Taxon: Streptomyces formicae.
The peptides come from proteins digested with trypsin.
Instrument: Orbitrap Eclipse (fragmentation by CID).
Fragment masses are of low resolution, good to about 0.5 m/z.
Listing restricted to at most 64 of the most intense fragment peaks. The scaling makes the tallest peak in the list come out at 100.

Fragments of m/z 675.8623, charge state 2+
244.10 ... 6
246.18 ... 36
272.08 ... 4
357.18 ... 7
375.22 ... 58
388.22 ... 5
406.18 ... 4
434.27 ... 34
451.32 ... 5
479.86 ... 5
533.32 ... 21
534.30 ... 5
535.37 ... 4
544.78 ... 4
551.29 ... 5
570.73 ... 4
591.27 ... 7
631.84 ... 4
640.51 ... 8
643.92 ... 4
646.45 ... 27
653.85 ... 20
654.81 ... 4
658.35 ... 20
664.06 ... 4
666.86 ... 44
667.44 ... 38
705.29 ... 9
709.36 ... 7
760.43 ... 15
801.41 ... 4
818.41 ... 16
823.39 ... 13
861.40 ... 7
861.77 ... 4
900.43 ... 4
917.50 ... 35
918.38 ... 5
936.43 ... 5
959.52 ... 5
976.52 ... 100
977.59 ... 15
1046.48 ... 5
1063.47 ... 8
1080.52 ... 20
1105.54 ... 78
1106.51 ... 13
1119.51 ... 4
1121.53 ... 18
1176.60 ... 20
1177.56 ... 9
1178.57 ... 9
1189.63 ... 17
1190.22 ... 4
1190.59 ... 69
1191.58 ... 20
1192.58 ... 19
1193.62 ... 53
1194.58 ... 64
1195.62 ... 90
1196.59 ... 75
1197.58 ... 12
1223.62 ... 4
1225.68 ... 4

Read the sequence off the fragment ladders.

A precursor at m/z 675.8623 with charge 2+ means a neutral mass of 1349.710 Da.

Series: y; read from: C-terminus; start: water plus a proton (19.018):
y2 246.18: +227.16 = possibly A + R, or L/I + N, or Q + V (order not shown)
y3 375.22: +129.04 = E
y5 591.27: +216.05 = possibly D + T, or E + S (order not shown)
y6 705.29: +114.02 = N
y7 818.41: +113.12 = L/I
y8 917.50: +99.09 = V
Remainder from the last y ion to MH+: 433.22 = E with the terminal +304.21

For the b series, read from the N-terminus and start from a proton (1.007):
b1 434.27: +433.26 = E with the terminal +304.21
b2 533.32: +99.05 = V
b3 646.45: +113.13 = L/I
b4 760.43: +113.98 = N
b5 861.40: +100.97 = T
b6 976.52: +115.12 = D
b7 1105.54: +129.02 = E
b8 1176.60: +71.06 = A
From the last b ion up to MH+ less water: 156.11 = R

Record: peptide (+304.21)-EVLNTDEAR, matched; mass 1349.711 Da, calculated. Caveat: nothing in these steps tells L from I.

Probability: 99%
Peak identities:
y2: 246.18
y3-H2O: 357.18
y3: 375.22
a1: 406.18
b1: 434.27
b2: 533.32
b2 iso1: 534.30
y5: 591.27
b3: 646.45
precursor-H2O^2: 666.86
y6: 705.29
b4: 760.43
y7-NH3: 801.41
y7: 818.41
b5: 861.40
y8-NH3: 900.43
y8: 917.50
y8 iso1: 918.38
b6-NH3: 959.52
b6: 976.52
b6 iso1: 977.59
b7: 1105.54
b7 iso1: 1106.51
b8: 1176.60
b8 iso1: 1177.56